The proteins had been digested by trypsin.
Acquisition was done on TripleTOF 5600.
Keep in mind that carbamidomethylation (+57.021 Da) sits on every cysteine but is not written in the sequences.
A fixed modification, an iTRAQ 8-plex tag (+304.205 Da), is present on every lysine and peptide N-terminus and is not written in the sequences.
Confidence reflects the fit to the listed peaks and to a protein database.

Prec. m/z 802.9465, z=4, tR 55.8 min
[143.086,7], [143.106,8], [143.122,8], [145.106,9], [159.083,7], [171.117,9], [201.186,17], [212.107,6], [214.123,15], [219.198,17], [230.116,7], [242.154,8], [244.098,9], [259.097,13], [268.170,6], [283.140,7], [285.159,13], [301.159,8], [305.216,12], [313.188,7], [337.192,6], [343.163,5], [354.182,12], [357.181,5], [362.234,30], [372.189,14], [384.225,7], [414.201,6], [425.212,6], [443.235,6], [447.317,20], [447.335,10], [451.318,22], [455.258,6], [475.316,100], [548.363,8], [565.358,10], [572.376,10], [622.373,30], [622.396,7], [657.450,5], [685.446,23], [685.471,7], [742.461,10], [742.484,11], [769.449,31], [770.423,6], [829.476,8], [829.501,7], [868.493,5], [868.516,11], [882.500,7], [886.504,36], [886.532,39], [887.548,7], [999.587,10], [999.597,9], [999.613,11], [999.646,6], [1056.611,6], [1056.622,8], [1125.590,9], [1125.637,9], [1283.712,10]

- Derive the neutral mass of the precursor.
  3207.757 Da = 4 × (m/z − 1.00728).

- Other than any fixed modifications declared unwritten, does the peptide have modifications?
  No, none to report.

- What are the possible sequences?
  GLPLGSGLGSSAASAAAAAVAVNEIFGNK
Confidence: near certain, 99%

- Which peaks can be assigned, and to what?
  - 451.318: y1+ +K
- 565.358: y2+ +N
- 622.373: y3+ +G
- 769.449: y4+ +F
- 1125.637: y7+ +NEI
- 362.234: b1+ +G
- 475.316: b2+ +L
- 572.376: b3+ +P
- 685.446: b4+ +L
- 742.484: b5+ +G
- 829.501: b6+ +S
- 886.532: b7+ +G
- 999.613: b8+ +L
- 1056.622: b9+ +G
- 868.516: b7-H2O+
- 1283.712: b12-H2O+
- 447.317: a2+
- 313.188: AAAV internal
- 343.163: VNE internal
- 384.225: VAVN internal
- 414.201: AVNE internal

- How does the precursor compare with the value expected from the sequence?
  The theoretical m/z is 802.9501, which gives an error of -4.5 ppm.

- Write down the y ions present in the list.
  y1, y2, y3, y4 and y7.

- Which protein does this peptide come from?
  Homoserine kinase (Ahy_A02g007762, A0A445EDN7), residues 162 to 190; number of other genes with the same peptide: 1.